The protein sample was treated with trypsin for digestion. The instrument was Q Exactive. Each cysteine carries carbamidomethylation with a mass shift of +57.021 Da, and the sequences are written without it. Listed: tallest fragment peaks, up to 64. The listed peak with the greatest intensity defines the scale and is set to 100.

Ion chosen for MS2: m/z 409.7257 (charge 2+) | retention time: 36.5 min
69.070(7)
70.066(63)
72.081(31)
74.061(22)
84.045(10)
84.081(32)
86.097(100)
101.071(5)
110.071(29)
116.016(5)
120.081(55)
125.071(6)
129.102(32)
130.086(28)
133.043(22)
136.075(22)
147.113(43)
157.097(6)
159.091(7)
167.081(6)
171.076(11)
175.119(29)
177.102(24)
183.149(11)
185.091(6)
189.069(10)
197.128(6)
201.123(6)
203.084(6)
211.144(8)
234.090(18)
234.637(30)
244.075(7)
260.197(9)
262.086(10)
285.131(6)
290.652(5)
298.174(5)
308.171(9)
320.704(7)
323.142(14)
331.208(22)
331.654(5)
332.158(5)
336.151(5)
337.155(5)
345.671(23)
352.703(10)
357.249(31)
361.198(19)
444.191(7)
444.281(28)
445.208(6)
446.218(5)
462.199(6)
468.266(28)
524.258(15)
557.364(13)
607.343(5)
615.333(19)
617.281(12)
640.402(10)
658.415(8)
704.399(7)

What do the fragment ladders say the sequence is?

Taking the precursor at m/z 409.7257 with its charge of 2+, we get a neutral mass of 817.437 Da.

In the y series, reading runs from the C-terminus and begins at water plus a proton (19.018):
y1 147.113: +128.095 = K
y2 260.197: +113.084 = L/I
y3 357.249: +97.052 = P
y4 444.281: +87.032 = S
y5 557.364: +113.083 = L/I
y6 658.415: +101.051 = T
Interval from the last y ion to the full peptide (MH+): 160.03 = C(+57.02)

b ladder (N-terminus first), start = proton (1.007):
b2 262.086: +261.079 = possibly C(+57.02) + T, or M(+15.99) + N (order not shown)
b4 462.199: +200.113 = possibly L/I + S, or T + V (order not shown)
MH+ minus water minus the last b ion: 338.23 = an open gap

The peptide comes out as CTISPLK, calculated mass 817.437 Da. Note that the steps do not separate L from I.

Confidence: near certain, 99%
Fragment annotation:
- y1, 147.113
- y2, 260.197
- y3, 357.249
- y4, 444.281
- y5, 557.364
- y6, 658.415
- b2, 262.086
- b4, 462.199
- y1-18, 129.102
- y1-17, 130.086
- y6-18, 640.402
- y6-18^2, 320.704
- b2-18, 244.075
- b4-18, 444.191
- a1, 133.043
- a2, 234.090
- int ISP, 298.174
- immonium P, 70.066
- immonium T, 74.061
- immonium K-17, 84.081
- immonium L/I, 86.097